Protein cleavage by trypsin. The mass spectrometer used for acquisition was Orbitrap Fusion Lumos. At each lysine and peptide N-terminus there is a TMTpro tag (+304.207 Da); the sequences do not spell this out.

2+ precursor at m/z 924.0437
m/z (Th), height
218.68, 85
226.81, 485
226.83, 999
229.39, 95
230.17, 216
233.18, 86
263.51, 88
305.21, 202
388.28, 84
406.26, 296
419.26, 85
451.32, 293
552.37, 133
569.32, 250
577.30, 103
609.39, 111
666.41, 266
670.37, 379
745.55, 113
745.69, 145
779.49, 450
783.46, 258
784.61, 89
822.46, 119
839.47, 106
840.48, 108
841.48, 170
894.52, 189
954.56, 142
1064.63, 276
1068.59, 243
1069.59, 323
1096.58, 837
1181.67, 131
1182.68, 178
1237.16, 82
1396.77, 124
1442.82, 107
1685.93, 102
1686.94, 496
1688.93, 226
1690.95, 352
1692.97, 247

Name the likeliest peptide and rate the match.
TYTIGLDLGGTK
Certainty: 99%
Close rivals: nothing close

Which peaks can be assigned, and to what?
451.32 y_1
552.37 y_2
609.39 y_3
666.41 y_4
779.49 y_5
894.52 y_6
1064.63 y_8
406.26 b_1
569.32 b_2
670.37 b_3
783.46 b_4
840.48 b_5
1068.59 b_7
1181.67 b_8
1396.77 b_11
822.46 b_5-H2O
305.21 whole tag
1069.59 b_7 13C
1182.68 b_8 13C

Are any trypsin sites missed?
No missed cleavages.